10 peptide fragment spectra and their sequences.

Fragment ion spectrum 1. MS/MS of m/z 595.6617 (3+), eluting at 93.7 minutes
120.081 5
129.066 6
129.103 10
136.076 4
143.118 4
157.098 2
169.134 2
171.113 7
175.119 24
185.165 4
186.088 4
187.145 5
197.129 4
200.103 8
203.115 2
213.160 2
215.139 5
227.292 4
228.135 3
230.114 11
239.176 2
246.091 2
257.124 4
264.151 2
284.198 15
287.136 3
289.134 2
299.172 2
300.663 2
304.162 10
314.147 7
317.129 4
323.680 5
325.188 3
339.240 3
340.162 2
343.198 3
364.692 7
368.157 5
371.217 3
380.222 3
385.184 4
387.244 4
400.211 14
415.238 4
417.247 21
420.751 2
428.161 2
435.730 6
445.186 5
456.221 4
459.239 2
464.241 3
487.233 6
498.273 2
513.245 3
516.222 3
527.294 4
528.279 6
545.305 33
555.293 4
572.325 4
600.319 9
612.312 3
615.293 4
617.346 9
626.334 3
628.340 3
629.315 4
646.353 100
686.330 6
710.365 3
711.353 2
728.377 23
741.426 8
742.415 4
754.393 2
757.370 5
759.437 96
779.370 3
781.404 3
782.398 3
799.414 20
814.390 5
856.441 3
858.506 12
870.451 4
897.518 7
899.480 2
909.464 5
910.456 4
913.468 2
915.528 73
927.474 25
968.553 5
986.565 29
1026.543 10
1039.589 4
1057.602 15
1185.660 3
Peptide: IGIMGGAQAAGVLTQIER, 0.99
Formula: C76H133N23O24S; Theoretical neutral mass: 1783.9615 Da; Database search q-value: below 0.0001; Observed mass: 1783.963 Da
Annotation: 646.353 [y5], 759.437 [y6], 915.528 [y8], 545.305 [y4], 986.565 [y9], 927.474 [b11], 175.119 [y1], 728.377 [b8], 417.247 [y3], 799.414 [b9], 1057.602 [y10], 284.198 [b3], 858.506 [y7], 230.114 [internal TQ], 129.103 [internal GV-CO], 304.162 [y2], 1026.543 [b12], 600.319 [b7], 741.426 [y6-H2O], 200.103 [internal AQ], 897.518 [y8-H2O], 171.113 [b2], 314.147 [internal GGAQ], 129.066 [internal GA], 528.279 [y4-NH3], 323.680 [y5^2], 968.553 [y9-H2O], 215.139 [internal LT], 909.464 [b11-H2O], 187.145 [internal LT-CO], 415.238 [b4], 572.325 [a7], 185.165 [internal VL-CO], 527.294 [y4-H2O], 742.415 [y6-NH3], 143.118 [a2], 870.451 [b10], 186.088 [internal GGA], 1039.589 [y10-H2O], 387.244 [a4], 257.124 [internal GAQ], 317.129 [internal MGGA], 197.129 [internal LT-H2O], 343.198 [internal LTQ], 380.222 [y6^2], 371.217 [y6-H2O^2], 628.340 [y5-H2O], 228.135 [internal AGV], 1185.660 [y11], 325.188 [internal LTQ-H2O], 287.136 [y2-NH3], 781.404 [b9-H2O], 710.365 [b8-H2O], 711.353 [b8-NH3], 899.480 [a11], 157.098 [internal GV], 264.151 [y4-H2O^2], 420.751 [y7-H2O^2], 299.172 [internal AAGV], 246.091 [internal MGG], 213.160 [internal VL]

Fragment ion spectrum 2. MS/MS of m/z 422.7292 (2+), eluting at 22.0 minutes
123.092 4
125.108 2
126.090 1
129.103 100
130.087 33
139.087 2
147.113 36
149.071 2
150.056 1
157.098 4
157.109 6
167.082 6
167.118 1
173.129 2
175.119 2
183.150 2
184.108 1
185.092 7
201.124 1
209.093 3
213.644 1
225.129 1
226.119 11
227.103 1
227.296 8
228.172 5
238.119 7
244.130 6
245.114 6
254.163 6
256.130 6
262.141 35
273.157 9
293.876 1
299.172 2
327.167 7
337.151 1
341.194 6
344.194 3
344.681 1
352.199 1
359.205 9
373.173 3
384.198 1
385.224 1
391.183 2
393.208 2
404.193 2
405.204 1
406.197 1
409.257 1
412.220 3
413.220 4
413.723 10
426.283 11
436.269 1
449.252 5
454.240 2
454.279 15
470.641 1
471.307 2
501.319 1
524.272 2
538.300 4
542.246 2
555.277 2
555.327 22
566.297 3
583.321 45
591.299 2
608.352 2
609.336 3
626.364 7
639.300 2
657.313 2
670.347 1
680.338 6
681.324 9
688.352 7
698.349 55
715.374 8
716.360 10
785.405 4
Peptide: RPSLEDK, 0.99
Formula: C35H61N11O13; Theoretical neutral mass: 843.4450 Da; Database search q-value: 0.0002; Observed mass: 843.444 Da
Annotation: 129.103 [y1-H2O], 698.349 [b6], 583.321 [b5], 147.113 [y1], 262.141 [y2], 130.087 [y1-NH3], 555.327 [a5], 454.279 [b4], 426.283 [a4], 413.723 [precursor-H2O^2], 681.324 [b6-NH3], 185.092 [internal PS], 688.352 [y6], 244.130 [y2-H2O], 254.163 [b2], 167.082 [internal PS-H2O], 341.194 [b3], 245.114 [y2-NH3], 680.338 [b6-H2O], 157.098 [internal PS-CO], 566.297 [b5-NH3], 373.173 [y3-H2O], 591.299 [y5], 391.183 [y3], 173.129 [internal SL-CO], 542.246 [internal PSLED], 670.347 [y6-H2O], 201.124 [internal SL], 436.269 [b4-H2O], 344.681 [y6^2]

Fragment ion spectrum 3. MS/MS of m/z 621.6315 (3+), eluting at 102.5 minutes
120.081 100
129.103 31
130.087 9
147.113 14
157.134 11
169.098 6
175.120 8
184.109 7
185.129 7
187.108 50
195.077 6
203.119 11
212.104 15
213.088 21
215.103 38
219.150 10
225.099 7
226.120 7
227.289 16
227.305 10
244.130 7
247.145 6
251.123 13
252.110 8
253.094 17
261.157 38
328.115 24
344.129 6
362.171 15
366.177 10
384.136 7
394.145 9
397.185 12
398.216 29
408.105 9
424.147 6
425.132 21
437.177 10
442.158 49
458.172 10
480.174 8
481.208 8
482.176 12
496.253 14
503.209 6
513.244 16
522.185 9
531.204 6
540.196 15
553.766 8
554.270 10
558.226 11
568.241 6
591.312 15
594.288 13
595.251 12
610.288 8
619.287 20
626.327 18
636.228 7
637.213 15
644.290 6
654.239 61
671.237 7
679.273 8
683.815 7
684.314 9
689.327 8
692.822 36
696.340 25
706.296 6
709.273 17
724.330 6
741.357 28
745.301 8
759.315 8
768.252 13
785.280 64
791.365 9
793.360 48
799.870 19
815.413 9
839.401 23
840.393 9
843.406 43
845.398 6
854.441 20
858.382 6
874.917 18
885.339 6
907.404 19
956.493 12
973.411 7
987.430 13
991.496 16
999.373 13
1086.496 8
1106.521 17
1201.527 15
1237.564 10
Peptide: KFGFTDFINPTLC(+45.99)GEK, 0.90
Formula: C85H127N19O24S2; Theoretical neutral mass: 1861.8743 Da; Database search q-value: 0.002; Observed mass: 1861.873 Da
Annotation: 120.081 [imm(F)], 793.360 [y7], 843.406 [b7], 129.103 [y1-H2O], 696.340 [b6], 907.404 [y8], 147.113 [y1], 397.185 [y7^2], 482.176 [y4], 956.493 [b8], 130.087 [y1-NH3], 815.413 [a7]

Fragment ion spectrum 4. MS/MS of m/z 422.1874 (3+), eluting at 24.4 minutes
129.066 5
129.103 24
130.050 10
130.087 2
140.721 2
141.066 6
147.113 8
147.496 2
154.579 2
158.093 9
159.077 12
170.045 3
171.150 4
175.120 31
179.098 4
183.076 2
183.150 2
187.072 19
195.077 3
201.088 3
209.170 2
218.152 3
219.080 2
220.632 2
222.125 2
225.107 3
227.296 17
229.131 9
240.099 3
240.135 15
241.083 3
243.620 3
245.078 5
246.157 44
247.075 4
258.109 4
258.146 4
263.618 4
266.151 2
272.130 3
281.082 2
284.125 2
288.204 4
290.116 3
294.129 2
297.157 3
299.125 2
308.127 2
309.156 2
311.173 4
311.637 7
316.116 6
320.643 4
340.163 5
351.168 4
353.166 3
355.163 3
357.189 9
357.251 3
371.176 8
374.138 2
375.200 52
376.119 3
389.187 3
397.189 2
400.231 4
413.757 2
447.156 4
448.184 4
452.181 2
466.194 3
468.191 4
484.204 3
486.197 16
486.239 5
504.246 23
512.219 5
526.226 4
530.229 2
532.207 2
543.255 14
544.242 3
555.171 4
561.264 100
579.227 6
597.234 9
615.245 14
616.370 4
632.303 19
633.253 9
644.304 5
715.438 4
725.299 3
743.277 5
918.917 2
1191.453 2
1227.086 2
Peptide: EKMDEAGEEAR, 0.99
Formula: C49H81N15O22S; Theoretical neutral mass: 1263.5401 Da; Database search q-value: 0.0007; Observed mass: 1263.540 Da
Annotation: 561.264 [y5], 375.200 [y3], 246.157 [y2], 175.120 [y1], 504.246 [y4], 187.072 [internal GE], 632.303 [y6], 240.135 [b2-H2O], 615.245 [b5-H2O], 543.255 [y5-H2O], 159.077 [internal GE-CO], 357.189 [y3-H2O], 633.253 [b5], 158.093 [y1-NH3], 229.131 [y2-NH3], 371.176 [b3-H2O], 316.116 [internal DEA], 129.066 [internal AG], 245.078 [internal DE], 247.075 [internal MD], 447.156 [internal MDEA], 258.109 [internal EAG], 179.098 [y3-H2O^2], 258.146 [b2], 544.242 [y5-NH3], 243.620 [y4-H2O^2], 201.088 [internal EA], 376.119 [internal MDE], 240.099 [internal EAG-H2O], 272.130 [y5-H2O^2], 389.187 [b3], 308.127 [b5-H2O^2], 219.080 [internal MD-CO], 183.076 [internal EA-H2O]

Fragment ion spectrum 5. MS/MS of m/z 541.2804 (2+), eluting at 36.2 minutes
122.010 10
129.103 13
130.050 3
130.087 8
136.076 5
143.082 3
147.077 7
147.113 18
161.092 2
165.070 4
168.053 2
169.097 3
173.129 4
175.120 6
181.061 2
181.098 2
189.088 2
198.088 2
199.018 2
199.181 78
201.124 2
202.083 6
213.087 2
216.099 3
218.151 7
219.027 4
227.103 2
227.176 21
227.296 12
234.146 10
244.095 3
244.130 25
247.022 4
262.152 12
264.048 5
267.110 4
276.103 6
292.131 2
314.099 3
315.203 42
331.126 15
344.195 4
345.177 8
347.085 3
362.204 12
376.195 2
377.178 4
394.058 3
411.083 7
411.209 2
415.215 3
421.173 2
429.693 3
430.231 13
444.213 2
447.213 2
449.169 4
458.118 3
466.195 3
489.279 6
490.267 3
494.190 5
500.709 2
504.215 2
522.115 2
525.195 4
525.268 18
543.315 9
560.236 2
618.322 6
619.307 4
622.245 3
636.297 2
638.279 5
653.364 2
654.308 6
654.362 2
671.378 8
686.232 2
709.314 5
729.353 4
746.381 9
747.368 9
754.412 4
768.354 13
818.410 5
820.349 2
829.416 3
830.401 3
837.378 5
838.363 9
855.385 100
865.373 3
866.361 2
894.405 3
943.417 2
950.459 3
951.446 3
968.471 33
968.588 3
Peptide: ILSNEYQSK, 0.99
Formula: C47H76N12O17; Theoretical neutral mass: 1080.5451 Da; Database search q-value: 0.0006; Observed mass: 1080.546 Da
Annotation: 855.385 [y7], 199.181 [a2], 968.471 [y8], 227.176 [b2], 147.113 [y1], 525.268 [y4], 331.126 [internal SNE], 768.354 [y6], 129.103 [y1-H2O], 362.204 [y3], 234.146 [y2], 838.363 [y7-NH3], 130.087 [y1-NH3], 345.177 [y3-NH3], 202.083 [internal SN], 654.308 [y5], 136.076 [imm(Y)], 494.190 [internal SNEY], 837.378 [y7-H2O], 344.195 [y3-H2O], 173.129 [internal LS-CO], 244.095 [internal NE], 216.099 [internal QS], 951.446 [y8-NH3], 830.401 [b7-H2O], 950.459 [y8-H2O], 292.131 [internal YQ], 198.088 [internal QS-H2O], 421.173 [internal EYQ], 636.297 [y5-H2O], 444.213 [internal LSNE], 201.124 [internal LS]

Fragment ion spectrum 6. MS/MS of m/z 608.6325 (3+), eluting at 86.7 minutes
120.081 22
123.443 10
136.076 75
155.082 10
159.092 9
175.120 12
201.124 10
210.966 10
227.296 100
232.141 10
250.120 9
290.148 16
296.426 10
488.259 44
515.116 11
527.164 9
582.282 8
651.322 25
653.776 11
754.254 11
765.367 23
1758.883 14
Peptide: GPIQLSWNYNYGQAGR, 0.90
Formula: C82H118N24O24; Theoretical neutral mass: 1822.8751 Da; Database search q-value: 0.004; Observed mass: 1822.876 Da
Annotation: 136.076 [imm(Y)], 488.259 [y5], 651.322 [y6], 765.367 [y7], 175.120 [y1], 155.082 [b2], 232.141 [y2], 201.124 [internal LS], 159.092 [imm(W)]

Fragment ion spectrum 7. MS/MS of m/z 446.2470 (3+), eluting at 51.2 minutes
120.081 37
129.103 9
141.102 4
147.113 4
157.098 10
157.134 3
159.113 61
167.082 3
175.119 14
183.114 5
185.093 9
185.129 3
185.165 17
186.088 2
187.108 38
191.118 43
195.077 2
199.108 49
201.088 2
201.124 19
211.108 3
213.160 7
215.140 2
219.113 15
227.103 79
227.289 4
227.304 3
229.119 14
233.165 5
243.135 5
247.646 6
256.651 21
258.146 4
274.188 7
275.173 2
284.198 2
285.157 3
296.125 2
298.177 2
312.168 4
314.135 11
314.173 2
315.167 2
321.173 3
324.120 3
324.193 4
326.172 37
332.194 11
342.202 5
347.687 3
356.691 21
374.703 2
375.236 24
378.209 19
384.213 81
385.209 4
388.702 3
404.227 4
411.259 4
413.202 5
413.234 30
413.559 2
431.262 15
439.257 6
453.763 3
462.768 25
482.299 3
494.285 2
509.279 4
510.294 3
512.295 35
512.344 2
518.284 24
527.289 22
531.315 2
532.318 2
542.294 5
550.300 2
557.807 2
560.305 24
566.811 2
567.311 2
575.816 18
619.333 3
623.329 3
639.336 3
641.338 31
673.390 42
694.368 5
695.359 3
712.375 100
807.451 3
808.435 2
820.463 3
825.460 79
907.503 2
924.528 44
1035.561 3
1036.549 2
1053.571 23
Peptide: VSPEVIAEHTVR, 0.99
Formula: C58H97N17O19; Theoretical neutral mass: 1335.7147 Da; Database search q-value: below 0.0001; Observed mass: 1335.719 Da
Annotation: 712.375 [y6], 384.213 [y10^3], 825.460 [y7], 227.103 [internal PE], 159.113 [a2], 199.108 [internal PE-CO], 924.528 [y8], 187.108 [b2], 326.172 [internal PEV], 512.295 [y4], 641.338 [y5], 413.234 [y7^2], 462.768 [y8^2], 375.236 [y3], 518.284 [y9-H2O^2], 1053.571 [y9], 527.289 [y9^2], 356.691 [y6^2], 256.651 [y4^2], 201.124 [internal TV], 575.816 [y10^2], 185.165 [internal VI-CO], 175.119 [y1], 229.119 [internal EV], 314.135 [internal SPE], 157.098 [internal SP-CO], 185.093 [internal SP], 274.188 [y2], 213.160 [internal VI], 439.257 [internal PEVI], 247.646 [y4-H2O^2], 694.368 [y6-H2O], 183.114 [internal TV-H2O], 342.202 [internal EVI], 413.202 [b4], 404.227 [y7-H2O^2], 324.193 [internal EVI-H2O], 385.209 [a4], 312.168 [y5-H2O^2], 321.173 [y5^2], 510.294 [internal PEVIA], 619.333 [y11^2], 639.336 [internal PEVIAE], 1035.561 [y9-H2O], 185.129 [internal IA], 807.451 [y7-H2O], 347.687 [y6-H2O^2], 211.108 [internal EV-H2O], 167.082 [internal SP-H2O], 453.763 [y8-H2O^2], 623.329 [y5-H2O], 157.134 [internal IA-CO], 314.173 [internal IAE], 494.285 [y4-H2O], 296.125 [internal SPE-H2O], 808.435 [y7-NH3], 201.088 [internal AE], 284.198 [internal VIA], 567.311 [y10-H2O^2 M+1], 566.811 [y10-H2O^2], 1036.549 [y9-NH3], 907.503 [y8-NH3]

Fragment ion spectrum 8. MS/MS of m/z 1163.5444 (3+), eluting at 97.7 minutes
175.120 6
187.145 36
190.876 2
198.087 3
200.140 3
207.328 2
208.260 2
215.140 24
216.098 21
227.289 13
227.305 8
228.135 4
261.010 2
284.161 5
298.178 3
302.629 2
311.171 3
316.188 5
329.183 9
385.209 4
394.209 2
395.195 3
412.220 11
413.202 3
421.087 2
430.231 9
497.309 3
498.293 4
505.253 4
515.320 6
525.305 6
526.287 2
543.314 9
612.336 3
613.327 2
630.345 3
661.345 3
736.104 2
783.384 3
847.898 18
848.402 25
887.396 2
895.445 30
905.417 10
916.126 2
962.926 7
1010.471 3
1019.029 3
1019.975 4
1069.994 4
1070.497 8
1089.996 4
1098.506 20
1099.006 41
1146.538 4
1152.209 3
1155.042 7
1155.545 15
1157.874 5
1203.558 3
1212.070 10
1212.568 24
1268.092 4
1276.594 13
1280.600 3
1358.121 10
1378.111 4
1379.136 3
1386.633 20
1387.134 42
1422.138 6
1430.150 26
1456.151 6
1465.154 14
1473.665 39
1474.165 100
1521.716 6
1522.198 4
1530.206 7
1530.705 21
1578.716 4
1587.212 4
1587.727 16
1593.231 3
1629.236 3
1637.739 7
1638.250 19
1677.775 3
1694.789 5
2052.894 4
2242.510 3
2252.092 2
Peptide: TLTNLSSGYENIGTLDDEREGNVDSFGVGSWR, 0.99
Formula: C148H226N42O56; Theoretical neutral mass: 3487.6128 Da; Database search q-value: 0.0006; Observed mass: 3487.611 Da
Annotation: 1474.165 [y27^2 M+1], 1387.134 [y25^2 M+1], 1099.006 [y20^2 M+1], 1473.665 [y27^2], 187.145 [a2], 895.445 [y8], 1430.150 [y26^2], 848.402 [y15^2 M+1], 1212.568 [y22^2 M+1], 215.140 [b2], 216.098 [internal TN], 1530.705 [y28^2 M+1], 1098.506 [y20^2], 1386.633 [y25^2], 1638.250 [y30^2 M+1], 847.898 [y15^2], 1155.545 [y21^2 M+1], 1465.154 [y27-NH3^2], 1276.594 [y23^2], 412.220 [b4-H2O], 905.417 [y16^2], 1212.070 [y22^2], 1358.121 [y24^2], 543.314 [b5], 430.231 [b4], 329.183 [internal LTN], 1070.497 [y19^2 M+1], 1155.042 [y21^2], 962.926 [y17^2], 1637.739 [y30^2], 1530.206 [y28^2], 525.305 [b5-H2O], 515.320 [a5], 175.120 [y1], 1157.874 [precursor-NH3^3], 1694.789 [y15], 316.188 [b3], 228.135 [internal NL], 1146.538 [y21-NH3^2], 505.253 [y4], 1578.716 [y29-NH3^2], 1089.996 [y20-NH3^2], 1069.994 [y19^2], 1378.111 [y25-NH3^2], 630.345 [b6], 1677.775 [y15-NH3], 1280.600 [y12], 612.336 [b6-H2O], 413.202 [b4-NH3], 311.171 [internal LTN-H2O], 298.178 [b3-H2O], 1203.558 [y22-NH3^2], 783.384 [y14^2], 661.345 [y6], 200.140 [internal NL-CO], 1010.471 [y9], 1629.236 [y30-NH3^2], 198.087 [internal TN-H2O], 526.287 [b5-NH3], 613.327 [b6-NH3]

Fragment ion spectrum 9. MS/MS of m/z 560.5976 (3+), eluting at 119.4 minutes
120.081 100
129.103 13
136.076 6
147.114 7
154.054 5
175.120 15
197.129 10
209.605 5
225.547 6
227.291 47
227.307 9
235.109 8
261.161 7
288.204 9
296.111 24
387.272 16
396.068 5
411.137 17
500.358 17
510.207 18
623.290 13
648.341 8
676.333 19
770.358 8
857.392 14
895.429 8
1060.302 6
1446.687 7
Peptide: KIGDDFFSFIVDC(+45.99)K, 0.99
Formula: C77H114N16O22S2; Theoretical neutral mass: 1678.7735 Da; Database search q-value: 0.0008; Observed mass: 1678.771 Da
Annotation: 120.081 [imm(F)], 296.111 [y2], 676.333 [b6], 510.207 [y4], 411.137 [y3], 857.392 [y7], 129.103 [y1-H2O], 623.290 [y5], 235.109 [internal FS], 648.341 [a6], 770.358 [y6], 147.114 [y1], 261.161 [internal FI]

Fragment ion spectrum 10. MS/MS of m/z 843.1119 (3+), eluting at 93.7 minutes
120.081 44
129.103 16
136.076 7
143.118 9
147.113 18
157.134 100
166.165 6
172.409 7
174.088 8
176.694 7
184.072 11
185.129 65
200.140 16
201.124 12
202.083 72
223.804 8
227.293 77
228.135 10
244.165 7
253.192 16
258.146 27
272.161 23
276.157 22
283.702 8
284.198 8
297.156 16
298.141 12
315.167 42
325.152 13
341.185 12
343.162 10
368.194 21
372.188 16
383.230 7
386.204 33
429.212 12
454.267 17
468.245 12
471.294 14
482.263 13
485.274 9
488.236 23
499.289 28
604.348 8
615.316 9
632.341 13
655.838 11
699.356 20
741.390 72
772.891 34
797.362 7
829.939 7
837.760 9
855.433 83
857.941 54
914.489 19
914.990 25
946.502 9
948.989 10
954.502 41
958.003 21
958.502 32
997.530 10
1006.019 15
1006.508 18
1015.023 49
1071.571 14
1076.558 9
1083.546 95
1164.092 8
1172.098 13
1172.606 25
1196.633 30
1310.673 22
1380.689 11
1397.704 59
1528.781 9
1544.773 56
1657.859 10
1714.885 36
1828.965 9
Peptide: ALSNINSLGLFSNIEVNPRPDEK, 0.99
Formula: C110H179N31O37; Theoretical neutral mass: 2526.3078 Da; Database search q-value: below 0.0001; Observed mass: 2526.314 Da
Annotation: 157.134 [a2], 1083.546 [y9], 855.433 [y7], 202.083 [internal SN], 741.390 [y6], 185.129 [b2], 1397.704 [y12], 1544.773 [y13], 857.941 [y15^2], 1015.023 [y18^2], 120.081 [imm(F)], 315.167 [internal LSN], 954.502 [y8], 1714.885 [y15], 772.891 [y13^2], 386.204 [b4], 958.502 [y17^2 M+1], 1196.633 [y10], 499.289 [b5], 258.146 [y2-H2O], 914.990 [y16^2 M+1], 1172.606 [y21^2 M+1], 272.161 [b3], 488.236 [y4], 1310.673 [y11], 276.157 [y2], 368.194 [b4-H2O], 958.003 [y17^2], 699.356 [y12^2], 914.489 [y16^2], 147.113 [y1], 1006.508 [y18-NH3^2], 297.156 [internal LSN-H2O], 372.188 [internal NSLG], 200.140 [internal NI-CO], 129.103 [y1-H2O], 1006.019 [y18-H2O^2], 471.294 [a5], 1071.571 [y19^2], 482.263 [b5-NH3], 325.152 [internal EVN-H2O], 1172.098 [y21^2], 429.212 [internal SNIN], 201.124 [internal LS], 655.838 [y11^2], 1380.689 [y12-NH3], 184.072 [internal SN-H2O], 343.162 [internal EVN], 1657.859 [y14], 948.989 [y17-H2O^2], 228.135 [internal NI], 174.088 [internal SN-CO], 284.198 [internal LGL], 244.165 [a3]

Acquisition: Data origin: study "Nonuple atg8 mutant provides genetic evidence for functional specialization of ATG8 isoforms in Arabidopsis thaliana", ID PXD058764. Sample: Arabidopsis thaliana. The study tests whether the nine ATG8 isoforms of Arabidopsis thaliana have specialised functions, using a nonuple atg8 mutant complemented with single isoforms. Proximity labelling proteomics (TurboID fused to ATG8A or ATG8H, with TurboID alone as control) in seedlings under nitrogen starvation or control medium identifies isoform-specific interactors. Digestion: trypsin. Note that the data were acquired on Orbitrap Exploris 480 with HCD fragmentation.